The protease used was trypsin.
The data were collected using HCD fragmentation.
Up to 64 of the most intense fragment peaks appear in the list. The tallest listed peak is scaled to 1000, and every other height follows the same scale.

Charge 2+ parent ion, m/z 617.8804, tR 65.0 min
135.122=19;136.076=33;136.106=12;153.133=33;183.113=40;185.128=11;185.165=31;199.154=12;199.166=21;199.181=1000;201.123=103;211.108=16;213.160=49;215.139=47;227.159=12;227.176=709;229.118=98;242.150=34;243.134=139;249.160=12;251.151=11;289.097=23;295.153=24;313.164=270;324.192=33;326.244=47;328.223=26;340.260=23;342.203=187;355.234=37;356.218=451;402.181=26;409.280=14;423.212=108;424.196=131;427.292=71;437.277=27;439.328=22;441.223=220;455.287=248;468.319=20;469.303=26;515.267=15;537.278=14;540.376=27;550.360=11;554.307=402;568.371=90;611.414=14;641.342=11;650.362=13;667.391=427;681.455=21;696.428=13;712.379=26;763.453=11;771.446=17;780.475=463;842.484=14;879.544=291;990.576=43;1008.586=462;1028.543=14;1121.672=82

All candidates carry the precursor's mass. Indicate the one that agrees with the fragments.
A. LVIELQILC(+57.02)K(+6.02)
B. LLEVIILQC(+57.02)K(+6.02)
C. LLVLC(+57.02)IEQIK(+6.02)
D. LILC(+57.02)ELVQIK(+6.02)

B

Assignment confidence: 99%
Assigned peaks:
135.122,y1-H2O
136.106,y1-NH3
153.133,y1
185.165,VI-CO internal
199.181,a2
201.123,EV-CO internal
211.108,EV-H2O internal
213.160,VI internal
215.139,LE-CO internal
227.176,b2
229.118,EV internal
242.150,LQ internal
243.134,LE internal
289.097,QC(+57.02) internal
295.153,y2-H2O
313.164,y2
324.192,LEV-H2O internal
326.244,VII internal
328.223,a3
340.260,IIL internal
342.203,LEV internal
355.234,ILQ internal
356.218,b3
402.181,LQC(+57.02) internal
423.212,y3-H2O
424.196,y3-NH3
427.292,a4
437.277,b4-H2O
439.328,VIIL internal
441.223,y3
455.287,b4
468.319,IILQ internal
515.267,ILQC(+57.02) internal
537.278,y4-NH3
540.376,a5
550.360,b5-H2O
554.307,y4
568.371,b5
650.362,y5-NH3
667.391,y5
681.455,b6
763.453,y6-NH3
780.475,y6
879.544,y7
990.576,y8-H2O
1008.586,y8
1121.672,y9